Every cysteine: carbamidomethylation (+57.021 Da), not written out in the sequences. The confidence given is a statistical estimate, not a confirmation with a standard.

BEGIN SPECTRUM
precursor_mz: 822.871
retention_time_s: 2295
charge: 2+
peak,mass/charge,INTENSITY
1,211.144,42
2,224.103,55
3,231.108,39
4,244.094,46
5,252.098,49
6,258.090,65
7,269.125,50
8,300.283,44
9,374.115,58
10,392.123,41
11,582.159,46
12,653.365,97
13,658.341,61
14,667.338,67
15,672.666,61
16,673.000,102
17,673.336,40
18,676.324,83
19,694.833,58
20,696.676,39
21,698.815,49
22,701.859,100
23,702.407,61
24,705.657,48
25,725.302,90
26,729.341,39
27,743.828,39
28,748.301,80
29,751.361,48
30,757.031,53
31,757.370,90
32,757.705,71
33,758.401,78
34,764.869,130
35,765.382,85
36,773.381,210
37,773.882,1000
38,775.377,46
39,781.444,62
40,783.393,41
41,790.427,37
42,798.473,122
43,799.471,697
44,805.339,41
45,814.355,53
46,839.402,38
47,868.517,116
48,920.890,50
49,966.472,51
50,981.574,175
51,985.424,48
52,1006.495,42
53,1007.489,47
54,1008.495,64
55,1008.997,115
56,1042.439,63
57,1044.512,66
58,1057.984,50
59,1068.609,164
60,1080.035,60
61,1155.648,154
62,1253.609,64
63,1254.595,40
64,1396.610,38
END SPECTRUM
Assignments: parent-H3PO4++ at 773.882, y6+ at 799.471, y8-H3PO4+ at 981.574, y9-H3PO4+ at 1068.609, y10-H3PO4+ at 1155.648, y12-H3PO4++ at 701.859, b8-H3PO4+ at 748.301, y10+ at 1253.609, y11-H3PO4++ at 658.341, y5+ at 702.407, b4-H2O+ at 374.115, parent-NH3++ at 814.355, y7+ at 966.472, b13-H3PO4++ at 698.815, b4+ at 392.123, b13-H3PO4+ at 1396.610
Peptide candidates:
  SGSCSSLS[Phospho]PPR[Label:13C(6)]YEK[Label:2H(4)] (confidence 99%)
PTMs: phosphorylation on S8, a heavy SILAC label on R11 and a SILAC label on K14 | Molecular formula: C58[13C]6H100[2H]4N19O27PS | Calculated mass: 1643.7260 Da | Backbone bonds with an ion: 4 of 13 | Measured neutral mass: 1643.727 Da | Residues the ladder does not order: S1-C4, S5-L7, P10-K14

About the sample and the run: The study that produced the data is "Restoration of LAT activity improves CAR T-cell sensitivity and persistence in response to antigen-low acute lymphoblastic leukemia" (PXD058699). Organism(s): Homo sapiens. Experimental condition: strain: Jurkat (CD22BBz CAR clone) co-incubated with NALM6; material: cells; time: 15 min co-incubation; extract: phosphopeptides (TiO2 and Fe-NTA enrichment); fraction: high pH fraction 5. Protease used: trypsin. How were the spectra acquired? On Q Exactive HF-X, using HCD.